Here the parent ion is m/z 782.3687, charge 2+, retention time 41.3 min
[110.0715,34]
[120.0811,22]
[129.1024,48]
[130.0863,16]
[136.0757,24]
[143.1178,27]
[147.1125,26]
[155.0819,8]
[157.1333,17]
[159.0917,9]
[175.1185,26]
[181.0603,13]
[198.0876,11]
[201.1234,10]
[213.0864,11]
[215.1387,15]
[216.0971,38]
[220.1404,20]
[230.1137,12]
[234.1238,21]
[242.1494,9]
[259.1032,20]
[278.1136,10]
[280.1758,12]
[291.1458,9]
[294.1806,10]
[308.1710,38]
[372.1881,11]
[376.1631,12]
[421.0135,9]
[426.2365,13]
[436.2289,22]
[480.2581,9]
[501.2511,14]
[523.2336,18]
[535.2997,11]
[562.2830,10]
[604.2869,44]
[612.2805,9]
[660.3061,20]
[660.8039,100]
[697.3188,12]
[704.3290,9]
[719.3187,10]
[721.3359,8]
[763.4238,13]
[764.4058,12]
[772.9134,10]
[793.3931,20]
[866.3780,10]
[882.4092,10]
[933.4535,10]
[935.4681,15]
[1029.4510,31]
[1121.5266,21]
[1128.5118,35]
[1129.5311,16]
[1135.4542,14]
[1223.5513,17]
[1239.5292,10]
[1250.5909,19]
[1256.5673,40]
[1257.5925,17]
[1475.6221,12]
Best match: [Carbamidomethyl]-LHQVYFDAPTC[Carbamidomethyl]R - 75% or LH[Carbamidomethyl]QVYFDAPTC[Carbamidomethyl]R - 5% or something unlisted - 20%
Same sequence; the site is what is uncertain.
Measured neutral mass: 1562.723 Da
Ions assigned for the first candidate:
- H immonium, 110.0715
- F immonium, 120.0811
- Y immonium, 136.0757
- a1, 143.1178
- y1, 175.1185
- a2, 280.1758
- b2, 308.1710
- b3, 436.2289
- b4, 535.2997
- y5, 604.2869
- y11++, 697.3188
- y6, 719.3187
- y7, 866.3780
- y8, 1029.4510
- y9, 1128.5118
- y10, 1256.5673

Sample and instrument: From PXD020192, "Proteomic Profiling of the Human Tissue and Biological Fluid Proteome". The sample was prepared from Homo sapiens. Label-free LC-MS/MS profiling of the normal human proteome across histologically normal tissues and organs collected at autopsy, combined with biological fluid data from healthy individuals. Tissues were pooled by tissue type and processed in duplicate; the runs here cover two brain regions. Recorded for this sample: material: medulla oblongata; clinical group: normal. Enzymatic digestion was performed using trypsin. Fragmentation was carried out by HCD, with Q Exactive HF as the instrument.